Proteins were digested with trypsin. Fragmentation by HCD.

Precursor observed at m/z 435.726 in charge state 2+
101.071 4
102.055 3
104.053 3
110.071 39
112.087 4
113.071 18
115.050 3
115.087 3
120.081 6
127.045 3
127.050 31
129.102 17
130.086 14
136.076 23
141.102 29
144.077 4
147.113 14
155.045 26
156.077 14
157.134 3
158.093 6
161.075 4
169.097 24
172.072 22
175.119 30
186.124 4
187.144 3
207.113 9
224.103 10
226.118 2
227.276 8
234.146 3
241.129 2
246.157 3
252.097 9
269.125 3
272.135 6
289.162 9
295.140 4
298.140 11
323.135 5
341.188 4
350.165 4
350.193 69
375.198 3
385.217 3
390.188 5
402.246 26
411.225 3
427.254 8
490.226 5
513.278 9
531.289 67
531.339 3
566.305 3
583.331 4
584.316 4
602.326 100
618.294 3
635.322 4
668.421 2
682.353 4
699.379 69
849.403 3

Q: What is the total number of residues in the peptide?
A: The peptide has 8 residues.

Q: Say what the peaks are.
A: 175.12 = y1, 289.16 = y2, 402.25 = y3, 531.29 = y4, 602.33 = y5, 699.38 = y6, 350.19 = y6++, 172.07 = b2, 269.13 = b3, 158.09 = y1-NH3, 272.14 = y2-NH3, 385.22 = y3-NH3, 513.28 = y4-H2O, 584.32 = y5-H2O, 682.35 = y6-NH3, 341.19 = y6-H2O++, 155.05 = b2-NH3, 252.10 = b3-NH3, 323.14 = b4-NH3, 144.08 = a2, 241.13 = a3, 141.10 = internal PA-CO, 169.10 = internal PA, 298.14 = internal PAE, 411.23 = internal PAEI, 102.06 = E immonium, 112.09 = R-NH3 immonium

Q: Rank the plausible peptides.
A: GNPAEINR 99%